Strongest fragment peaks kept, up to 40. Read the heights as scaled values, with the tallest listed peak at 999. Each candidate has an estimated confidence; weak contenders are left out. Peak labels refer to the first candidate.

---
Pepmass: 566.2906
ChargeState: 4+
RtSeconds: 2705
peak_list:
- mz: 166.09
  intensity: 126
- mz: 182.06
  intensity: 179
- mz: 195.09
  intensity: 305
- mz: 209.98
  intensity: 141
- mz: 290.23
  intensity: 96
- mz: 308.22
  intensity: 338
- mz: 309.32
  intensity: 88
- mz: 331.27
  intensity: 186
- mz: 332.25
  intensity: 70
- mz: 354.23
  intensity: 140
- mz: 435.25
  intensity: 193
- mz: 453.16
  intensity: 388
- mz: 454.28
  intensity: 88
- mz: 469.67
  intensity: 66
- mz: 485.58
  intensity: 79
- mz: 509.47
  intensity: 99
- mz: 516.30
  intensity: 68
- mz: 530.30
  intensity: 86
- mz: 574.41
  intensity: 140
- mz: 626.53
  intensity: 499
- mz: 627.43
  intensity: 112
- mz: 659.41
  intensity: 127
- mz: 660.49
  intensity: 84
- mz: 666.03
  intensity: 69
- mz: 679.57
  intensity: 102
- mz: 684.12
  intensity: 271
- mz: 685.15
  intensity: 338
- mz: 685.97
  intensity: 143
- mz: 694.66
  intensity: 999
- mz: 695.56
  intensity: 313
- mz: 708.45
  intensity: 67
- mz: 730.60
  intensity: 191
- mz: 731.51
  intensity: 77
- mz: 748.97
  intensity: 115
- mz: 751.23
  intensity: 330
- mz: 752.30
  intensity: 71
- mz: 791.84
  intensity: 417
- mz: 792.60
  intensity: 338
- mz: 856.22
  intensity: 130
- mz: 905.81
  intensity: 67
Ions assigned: nothing assigned
Likeliest peptide: no reliable match
Precursor neutral mass: 2261.133 Da

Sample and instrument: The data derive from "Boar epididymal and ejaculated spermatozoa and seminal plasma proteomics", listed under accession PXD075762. In terms of species, the sample is from Sus scrofa domesticus. The sample: strain: Pietrain; material: ejaculated spermatozoa; health: mature fertile; fraction: gel band 17; extract: SDS extraction, SDS-PAGE in-gel tryptic digest. Enzyme used for proteolysis: trypsin. The spectra come from LTQ Orbitrap Velos, and fragmentation was by CID. Expect fragment mass errors of up to 0.5 m/z.